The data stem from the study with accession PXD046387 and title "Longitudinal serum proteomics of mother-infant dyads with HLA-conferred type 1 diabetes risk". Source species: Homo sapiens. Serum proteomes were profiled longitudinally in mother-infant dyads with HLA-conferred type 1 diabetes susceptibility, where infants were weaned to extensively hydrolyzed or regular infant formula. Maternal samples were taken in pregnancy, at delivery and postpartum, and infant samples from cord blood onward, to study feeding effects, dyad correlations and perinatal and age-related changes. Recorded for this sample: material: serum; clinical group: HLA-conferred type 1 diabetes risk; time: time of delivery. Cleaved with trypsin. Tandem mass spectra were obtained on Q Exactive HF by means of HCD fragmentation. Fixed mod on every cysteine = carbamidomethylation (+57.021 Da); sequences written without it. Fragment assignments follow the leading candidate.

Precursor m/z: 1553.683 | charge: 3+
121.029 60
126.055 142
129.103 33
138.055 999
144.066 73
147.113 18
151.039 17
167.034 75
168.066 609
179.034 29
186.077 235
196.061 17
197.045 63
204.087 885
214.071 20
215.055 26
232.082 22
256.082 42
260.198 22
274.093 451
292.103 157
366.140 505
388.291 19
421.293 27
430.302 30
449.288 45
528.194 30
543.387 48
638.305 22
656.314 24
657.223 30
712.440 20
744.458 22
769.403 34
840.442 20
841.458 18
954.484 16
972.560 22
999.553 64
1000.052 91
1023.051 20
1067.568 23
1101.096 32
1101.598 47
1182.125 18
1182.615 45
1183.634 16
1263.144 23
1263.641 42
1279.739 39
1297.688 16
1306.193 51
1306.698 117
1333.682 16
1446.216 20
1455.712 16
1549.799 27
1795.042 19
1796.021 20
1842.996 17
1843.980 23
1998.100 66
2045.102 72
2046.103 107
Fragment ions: 147.113 y1; 260.198 y2; 430.302 y4; 543.387 y5; 449.288 b4; 129.103 y1-H2O; 421.293 a4; 138.055 oxonium HexNAc fragment; 144.066 oxonium HexNAc fragment; 168.066 oxonium HexNAc-2H2O; 186.077 oxonium HexNAc-H2O; 204.087 oxonium HexNAc; 366.140 oxonium HexHexNAc; 528.194 oxonium Hex2HexNAc; 999.553 Y1++; 1101.096 Y2++; 1182.125 Y3++; 1263.144 Y4++; 1998.100 Y1; 1000.052 Y1++ M+1; 1101.598 Y2++ M+1; 1263.641 Y4++ M+1
Possible identities: {"VVLHPNYSQVDIGLIK plus an N-glycan near 2864 Da; its composition is open": 0.90}